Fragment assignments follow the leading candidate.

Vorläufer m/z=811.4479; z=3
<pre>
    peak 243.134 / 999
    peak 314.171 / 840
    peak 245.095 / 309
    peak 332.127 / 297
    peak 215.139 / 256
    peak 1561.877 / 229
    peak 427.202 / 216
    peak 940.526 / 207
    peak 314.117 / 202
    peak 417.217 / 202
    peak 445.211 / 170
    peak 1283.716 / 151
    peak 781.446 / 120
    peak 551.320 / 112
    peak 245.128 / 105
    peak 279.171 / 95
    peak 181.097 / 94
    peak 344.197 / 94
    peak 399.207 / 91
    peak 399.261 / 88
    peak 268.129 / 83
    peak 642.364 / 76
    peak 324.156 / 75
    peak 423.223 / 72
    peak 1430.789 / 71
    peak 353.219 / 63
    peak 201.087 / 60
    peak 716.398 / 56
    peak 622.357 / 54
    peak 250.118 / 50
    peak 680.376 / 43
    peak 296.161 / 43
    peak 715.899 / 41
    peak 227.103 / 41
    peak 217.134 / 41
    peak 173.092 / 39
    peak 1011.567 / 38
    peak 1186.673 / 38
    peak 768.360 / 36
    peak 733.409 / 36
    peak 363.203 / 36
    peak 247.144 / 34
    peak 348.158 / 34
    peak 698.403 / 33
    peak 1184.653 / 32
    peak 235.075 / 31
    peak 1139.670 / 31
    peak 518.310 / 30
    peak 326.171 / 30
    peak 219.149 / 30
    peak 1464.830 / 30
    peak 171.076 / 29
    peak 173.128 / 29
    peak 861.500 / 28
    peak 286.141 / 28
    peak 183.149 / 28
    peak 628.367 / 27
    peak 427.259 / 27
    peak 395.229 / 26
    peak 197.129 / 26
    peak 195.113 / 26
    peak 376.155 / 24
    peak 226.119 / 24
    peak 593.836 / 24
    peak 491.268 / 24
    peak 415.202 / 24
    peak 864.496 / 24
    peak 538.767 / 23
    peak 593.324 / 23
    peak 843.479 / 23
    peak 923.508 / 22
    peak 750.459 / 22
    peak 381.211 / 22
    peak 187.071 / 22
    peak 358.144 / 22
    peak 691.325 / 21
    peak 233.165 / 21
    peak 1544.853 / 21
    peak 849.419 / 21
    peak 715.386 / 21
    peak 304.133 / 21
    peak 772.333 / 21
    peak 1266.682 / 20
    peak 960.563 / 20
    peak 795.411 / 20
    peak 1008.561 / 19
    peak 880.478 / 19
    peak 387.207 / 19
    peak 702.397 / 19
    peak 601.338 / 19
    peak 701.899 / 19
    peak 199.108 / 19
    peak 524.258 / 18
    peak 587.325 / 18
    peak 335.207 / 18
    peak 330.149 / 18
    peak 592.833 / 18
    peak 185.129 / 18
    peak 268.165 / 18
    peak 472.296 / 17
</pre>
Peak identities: y2 (279.171) | y5 (622.357) | y6 (750.459) | y7 (864.496) | y8 (1011.567) | y9 (1139.670) | y12 (1464.830) | y13 (1561.877) | y13 2+ (781.446) | b2 (243.134) | b3 (314.171) | b4 (427.259) | y13-NH3 (1544.853) | b3-H2O (296.161) | b13-H2O 2+ (702.397) | a2 (215.139) | a4 (399.261) | PM(ox)S-H2O internal (314.117) | PPE internal (324.156) | PEV internal (326.171) | M(ox)SI-H2O internal (330.149) | PM(ox)S internal (332.127) | PFV internal (344.197) | M(ox)SI internal (348.158) | SIPP internal (395.229) | PPEV internal (423.223) | IPM(ox)S internal (445.211) | KPFV internal (472.296) | PFVF internal (491.268) | KFNK internal (518.310) | PPEVK internal (551.320) | PEVKF internal (601.338)
Top hit: LEAIPM(ox)SIPPEVKFNKPFVFL
Chance of being right: 0.99
Chemical formula: C118H182N24O29S; Monoisotopic mass: 2431.3225 Da; Mass error: -0.3 ppm; Explained intensity: 56%; Protein: Alpha-1-antitrypsin (SERPINA1, P01009); Position in protein: 377-397; Organism: Homo sapiens; Observed mass: 2431.322 Da; Order not fixed by the main ion series: L1-E2, P5-I8, P10-V12, P17-V19, F20-L21

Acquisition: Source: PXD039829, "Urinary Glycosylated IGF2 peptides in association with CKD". Source species: Homo sapiens. Experimental condition: material: urine; method: CE-MS/MS, Orbitrap Velos, positive mode, HCD. Digestion protocol: none (no protease).